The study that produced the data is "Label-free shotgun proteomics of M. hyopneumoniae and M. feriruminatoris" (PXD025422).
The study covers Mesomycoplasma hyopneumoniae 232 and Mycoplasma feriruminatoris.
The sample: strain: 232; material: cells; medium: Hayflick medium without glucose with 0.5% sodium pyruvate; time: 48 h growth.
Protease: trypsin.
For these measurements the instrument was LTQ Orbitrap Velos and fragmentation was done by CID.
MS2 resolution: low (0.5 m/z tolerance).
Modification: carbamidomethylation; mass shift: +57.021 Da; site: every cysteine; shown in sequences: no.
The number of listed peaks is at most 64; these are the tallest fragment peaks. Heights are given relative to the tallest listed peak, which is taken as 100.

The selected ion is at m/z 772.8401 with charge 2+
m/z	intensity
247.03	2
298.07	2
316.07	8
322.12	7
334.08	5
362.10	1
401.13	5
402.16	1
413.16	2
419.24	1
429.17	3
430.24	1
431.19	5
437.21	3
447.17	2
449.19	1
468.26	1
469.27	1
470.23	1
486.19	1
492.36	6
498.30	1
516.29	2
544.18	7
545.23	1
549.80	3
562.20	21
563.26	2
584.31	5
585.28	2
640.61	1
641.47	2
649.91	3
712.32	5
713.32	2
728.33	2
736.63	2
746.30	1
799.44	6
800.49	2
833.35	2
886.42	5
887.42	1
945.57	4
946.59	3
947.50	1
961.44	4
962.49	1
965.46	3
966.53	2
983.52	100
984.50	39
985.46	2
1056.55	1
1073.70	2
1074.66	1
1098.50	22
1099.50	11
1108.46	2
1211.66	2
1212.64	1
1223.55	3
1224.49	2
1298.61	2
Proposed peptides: {"MDSLDPSSQFDFR": "confident, 99%"}
Mods: none | Elemental formula: C66H97N17O24S | Theoretical neutral mass: 1543.6613 Da | Mass error: +2.8 ppm | Backbone bonds with an ion: 10 of 12 | Protein: Lipoprotein (mhp424, Q600N1) | Neutral mass: 1543.666 Da | Stretches of unproven order: M1-D2, F12-R13
Identified fragments: 322.12 (y2); 437.21 (y3); 584.31 (y4); 712.32 (y5); 799.44 (y6); 886.42 (y7); 983.52 (y8); 492.36 (y8^2); 1098.50 (y9); 549.80 (y9^2); 649.91 (y11^2); 247.03 (b2); 334.08 (b3); 447.17 (b4); 562.20 (b5); 961.44 (b9); 1223.55 (b11); 965.46 (y8-H2O); 316.07 (b3-H2O); 429.17 (b4-H2O); 544.18 (b5-H2O); 545.23 (b5-H2O M+1); 563.26 (b5 M+1); 585.28 (y4 M+1); 713.32 (y5 M+1); 800.49 (y6 M+1); 887.42 (y7 M+1); 962.49 (b9 M+1); 984.50 (y8 M+1); 1099.50 (y9 M+1); 1224.49 (b11 M+1)